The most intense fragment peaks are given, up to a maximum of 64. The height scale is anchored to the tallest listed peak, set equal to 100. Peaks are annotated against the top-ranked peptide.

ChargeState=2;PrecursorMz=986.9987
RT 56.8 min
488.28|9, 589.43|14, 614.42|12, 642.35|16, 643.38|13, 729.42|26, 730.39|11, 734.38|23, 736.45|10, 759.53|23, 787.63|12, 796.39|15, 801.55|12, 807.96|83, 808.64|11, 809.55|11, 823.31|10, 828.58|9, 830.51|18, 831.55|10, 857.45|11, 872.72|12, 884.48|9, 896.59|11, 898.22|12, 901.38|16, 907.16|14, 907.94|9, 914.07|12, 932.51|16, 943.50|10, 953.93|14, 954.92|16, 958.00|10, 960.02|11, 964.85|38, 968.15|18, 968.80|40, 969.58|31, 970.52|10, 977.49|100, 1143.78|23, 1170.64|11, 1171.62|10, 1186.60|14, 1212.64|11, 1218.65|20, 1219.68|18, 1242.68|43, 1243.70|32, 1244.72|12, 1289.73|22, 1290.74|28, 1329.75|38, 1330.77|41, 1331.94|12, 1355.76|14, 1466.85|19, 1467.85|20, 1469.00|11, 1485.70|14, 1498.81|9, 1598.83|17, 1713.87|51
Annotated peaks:
mz,ion
488.28,y4
787.63,y6
807.96,y14^2
830.51,b9
831.55,b9 M+1
884.48,b10-17
901.38,b10
977.49,prec-18^2
1143.78,y9
1186.60,b12
1355.76,b13-17
1467.85,b14-18
1469.00,b14-18 M+1
1485.70,b14
1598.83,b15
1713.87,b16
Sequences that fit: {"TAADGGNQDAREWLLDLK": 0.90}
PTMs: none; Chemical formula: C84H133N25O30; Monoisotopic mass: 1971.9650 Da; Share of listed intensity explained: 34%; Bonds covered: 7 of 17; Precursor neutral mass: 1971.983 Da; Stretches of unproven order: T1-D4, G5-D9, R11-E12, W13-L14, L17-K18

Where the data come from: The analysed material came from Acidithiobacillus caldus. The sample: strain: DSM 8584; genome: GCF_000175575.2; setting: axenic continuous culture, 38 °C; medium: Mackintosh basal salt medium with 5 mM potassium tetrathionate, pH 2.0. Cleavage enzyme: trypsin. Spectra from LTQ Orbitrap Elite, fragmentation method CID. Low-resolution MS/MS; allow 0.5 m/z on fragment masses.